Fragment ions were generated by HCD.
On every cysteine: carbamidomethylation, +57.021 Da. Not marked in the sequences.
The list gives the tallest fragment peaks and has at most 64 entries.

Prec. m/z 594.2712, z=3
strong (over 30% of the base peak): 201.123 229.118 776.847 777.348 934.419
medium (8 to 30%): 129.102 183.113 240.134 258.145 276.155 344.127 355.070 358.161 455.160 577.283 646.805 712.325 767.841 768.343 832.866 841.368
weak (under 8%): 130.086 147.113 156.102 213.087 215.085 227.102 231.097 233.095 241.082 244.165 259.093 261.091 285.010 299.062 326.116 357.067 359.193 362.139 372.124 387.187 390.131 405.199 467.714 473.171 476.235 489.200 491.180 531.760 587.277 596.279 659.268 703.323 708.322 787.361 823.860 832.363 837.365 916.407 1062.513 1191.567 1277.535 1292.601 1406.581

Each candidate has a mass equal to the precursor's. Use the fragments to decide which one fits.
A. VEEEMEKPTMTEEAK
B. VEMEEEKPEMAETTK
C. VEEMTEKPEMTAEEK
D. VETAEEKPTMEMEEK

Final answer: C, VEEMTEKPEMTAEEK. Totals of matched b and y ions: 9 for A, 7 for B, 21 for C and 6 for D.

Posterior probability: 99%
Fragment matches: y(1) at 147.113; y(2) at 276.155; y(3) at 405.199; y(4) at 476.235; y(5) at 577.283; y(6) at 708.322; y(7) at 837.365; y(8) at 934.419; y(8)++ at 467.714; y(9) at 1062.513; y(9)++ at 531.760; y(10) at 1191.567; y(10)++ at 596.279; y(11) at 1292.601; y(11)++ at 646.805; y(12)++ at 712.325; y(13)++ at 776.847; y(14)++ at 841.368; b(2) at 229.118; b(3) at 358.161; b(4) at 489.200; y(1)-H2O at 129.102; y(1)-NH3 at 130.086; y(2)-H2O at 258.145; y(3)-H2O at 387.187; y(8)-H2O at 916.407; y(10)-H2O++ at 587.277; y(12)-H2O++ at 703.323; y(13)-H2O++ at 767.841; y(14)-H2O++ at 832.363; a(2) at 201.123; internal-TE-H2O at 213.087; internal-MT-H2O at 215.085; internal-PE at 227.102; internal-TE at 231.097; internal-MT at 233.095; internal-EE-H2O at 241.082; internal-EE at 259.093; internal-EM at 261.091; internal-EMT-H2O at 344.127; internal-TEK at 359.193; internal-EMT at 362.139; internal-EEM-H2O at 372.124; internal-EEM at 390.131; internal-EEMT at 491.180; internal-PEMTAE at 659.268; y(13)-H2O++ isotope at 768.343; y(13)++ isotope at 777.348; y(14)-H2O++ isotope at 832.866